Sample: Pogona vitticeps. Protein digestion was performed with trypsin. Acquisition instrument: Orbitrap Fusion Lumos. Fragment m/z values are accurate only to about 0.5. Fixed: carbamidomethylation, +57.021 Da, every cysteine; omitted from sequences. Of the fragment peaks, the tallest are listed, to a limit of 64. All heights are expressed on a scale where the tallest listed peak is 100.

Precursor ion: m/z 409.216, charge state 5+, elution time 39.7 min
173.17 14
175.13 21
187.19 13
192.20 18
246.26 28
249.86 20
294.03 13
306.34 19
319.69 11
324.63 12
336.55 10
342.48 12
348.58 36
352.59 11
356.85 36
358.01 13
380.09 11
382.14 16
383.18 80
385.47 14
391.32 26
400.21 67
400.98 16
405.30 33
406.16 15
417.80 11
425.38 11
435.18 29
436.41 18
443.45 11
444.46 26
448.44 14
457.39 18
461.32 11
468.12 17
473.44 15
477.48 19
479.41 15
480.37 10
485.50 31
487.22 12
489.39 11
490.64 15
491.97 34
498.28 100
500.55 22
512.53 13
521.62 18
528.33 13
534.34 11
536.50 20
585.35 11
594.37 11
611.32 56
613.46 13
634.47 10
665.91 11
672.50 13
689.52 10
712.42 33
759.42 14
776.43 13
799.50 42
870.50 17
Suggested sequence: SSFRHGSKLATASTIDHAR
Conf.: confident, 99%
Mods: none
Formula: C86H140N30O28
Calculated mass: 2041.0453 Da
Explained intensity: 50%
Cleavages seen: 10 of 18
What each peak is:
* 175.13 = y1 or b2
* 246.26 = y2
* 249.86 = y4^2
* 306.34 = y5^2
* 348.58 = y10^3
* 356.85 = y6^2
* 383.18 = y3
* 400.21 = y7^2
* 444.46 = b8^2 or b13^3
* 491.97 = b9-18^2
* 498.28 = y4
* 536.50 = b10^2
* 594.37 = y5-17
* 611.32 = y5
* 665.91 = b13^2
* 712.42 = y6
* 759.42 = b7
* 799.50 = y7
* 870.50 = y8